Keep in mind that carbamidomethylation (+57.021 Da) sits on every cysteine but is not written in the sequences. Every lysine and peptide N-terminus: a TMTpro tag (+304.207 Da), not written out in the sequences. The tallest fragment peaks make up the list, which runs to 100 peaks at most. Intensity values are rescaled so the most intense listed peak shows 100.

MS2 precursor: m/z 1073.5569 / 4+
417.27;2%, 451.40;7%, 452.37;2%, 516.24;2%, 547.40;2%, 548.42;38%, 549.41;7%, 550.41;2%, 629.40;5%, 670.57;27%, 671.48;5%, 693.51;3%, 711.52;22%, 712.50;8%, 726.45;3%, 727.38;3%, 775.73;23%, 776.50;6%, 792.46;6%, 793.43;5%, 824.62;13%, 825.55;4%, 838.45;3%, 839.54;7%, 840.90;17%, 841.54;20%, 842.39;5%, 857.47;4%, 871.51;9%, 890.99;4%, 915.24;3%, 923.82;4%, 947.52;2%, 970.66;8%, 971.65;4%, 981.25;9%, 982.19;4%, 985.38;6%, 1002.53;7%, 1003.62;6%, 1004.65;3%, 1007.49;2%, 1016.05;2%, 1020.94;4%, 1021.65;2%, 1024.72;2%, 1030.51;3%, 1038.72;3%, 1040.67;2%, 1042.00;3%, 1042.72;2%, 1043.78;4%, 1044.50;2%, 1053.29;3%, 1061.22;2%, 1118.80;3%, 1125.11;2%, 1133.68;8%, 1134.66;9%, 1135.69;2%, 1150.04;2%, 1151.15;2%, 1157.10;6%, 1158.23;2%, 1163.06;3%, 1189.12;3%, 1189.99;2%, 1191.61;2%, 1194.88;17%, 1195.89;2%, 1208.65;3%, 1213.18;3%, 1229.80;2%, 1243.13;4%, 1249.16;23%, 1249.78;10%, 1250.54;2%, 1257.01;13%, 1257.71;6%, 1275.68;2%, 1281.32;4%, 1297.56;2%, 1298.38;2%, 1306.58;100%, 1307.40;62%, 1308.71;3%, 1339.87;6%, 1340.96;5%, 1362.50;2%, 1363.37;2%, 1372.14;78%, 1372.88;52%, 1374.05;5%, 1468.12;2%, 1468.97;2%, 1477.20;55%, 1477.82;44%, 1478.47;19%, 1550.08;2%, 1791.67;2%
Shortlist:
* GATATYIEEDDVNNYSIHDVVMPLPGFDVIYPK (99%)
Modifications: only the fixed ones
Elemental formula: C183[13C]14H298N40[15N]4O60S
Error: +6.8 ppm
Share of listed intensity explained: 48%
Source protein: Pseudouridylate synthase 7 homolog (PUS7, Q96PZ0)
Residues: 508-540
Organism: Homo sapiens
What each peak is:
ion	m/z
y1	451.40
y2	548.42
y3	711.52
y4	824.62
y5	923.82
y6	1038.72
y9	1339.87
y9 2+	670.57
y11	1550.08
y11 2+	775.73
y12 2+	840.90
b15 2+	981.25
b20 2+	1257.01
b21 2+	1306.58
b22 2+	1372.14
b24 2+	1477.20
y3-H2O	693.51
y1 isotope	452.37
y2 isotope	549.41
y3 isotope	712.50
y4 isotope	825.55
y9 isotope	1340.96

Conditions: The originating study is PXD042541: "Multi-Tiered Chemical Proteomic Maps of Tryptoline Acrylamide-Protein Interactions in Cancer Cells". Species of origin: Homo sapiens. Experimental condition: strain: Ramos; material: cells. Enzyme used for proteolysis: trypsin. Fragmentation = CID. Fragments were measured at unit resolution, so match them within 0.5 m/z.